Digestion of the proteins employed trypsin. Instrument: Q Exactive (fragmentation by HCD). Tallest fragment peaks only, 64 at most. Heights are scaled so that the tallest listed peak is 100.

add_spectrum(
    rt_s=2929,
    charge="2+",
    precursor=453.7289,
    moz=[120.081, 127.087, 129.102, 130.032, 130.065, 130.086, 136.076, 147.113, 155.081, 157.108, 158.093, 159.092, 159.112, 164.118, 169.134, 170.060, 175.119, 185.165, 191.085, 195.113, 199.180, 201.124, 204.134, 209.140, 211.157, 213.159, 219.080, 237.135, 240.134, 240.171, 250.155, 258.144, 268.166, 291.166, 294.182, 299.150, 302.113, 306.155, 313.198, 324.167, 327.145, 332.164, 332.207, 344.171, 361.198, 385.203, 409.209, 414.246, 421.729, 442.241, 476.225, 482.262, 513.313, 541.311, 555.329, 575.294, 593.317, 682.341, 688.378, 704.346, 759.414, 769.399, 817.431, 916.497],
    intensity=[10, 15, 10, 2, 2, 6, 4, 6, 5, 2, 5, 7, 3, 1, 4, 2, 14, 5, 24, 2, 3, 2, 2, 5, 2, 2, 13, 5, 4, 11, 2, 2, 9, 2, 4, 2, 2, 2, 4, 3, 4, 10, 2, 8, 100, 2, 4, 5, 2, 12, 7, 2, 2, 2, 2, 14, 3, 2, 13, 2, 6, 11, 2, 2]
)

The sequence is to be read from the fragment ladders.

The precursor's neutral mass is 905.443 Da, given m/z 453.7289 and charge 2+.

From the C-terminus, the y series, with water plus one proton (19.018) as its origin:
y1 175.119: +156.101 = R
y2 361.198: +186.079 = W
y3 476.225: +115.027 = D
y4 575.294: +99.069 = V
y5 688.378: +113.084 = L/I
y6 759.414: +71.036 = A
What is left from the last y ion to MH+: 147.04 = M(+15.99)

In the b series, reading runs from the N-terminus and begins at a proton (1.007):
b2 219.080: +218.073 = a gap that fits A + M(+15.99), or M + S (order open)
b3 332.164: +113.084 = L/I

The matched peptide is M[Oxidation]AIVDWR, calculated mass 905.443 Da. Note that the steps do not separate L from I.

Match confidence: 99%
Peak identities: 155.081: b2-CH4SO; 157.108: y1-H2O; 158.093: y1-NH3; 159.092: Imm-W; 175.119: y1; 185.165: internal-IV-CO; 191.085: a2; 213.159: internal-IV; 219.080: b2; 268.166: b3-CH4SO; 302.113: internal-DW; 332.164: b3; 344.171: y2-NH3; 361.198: y2; 421.729: prec-CH4SO^2+; 476.225: y3; 482.262: b5-CH4SO; 575.294: y4; 688.378: y5; 759.414: y6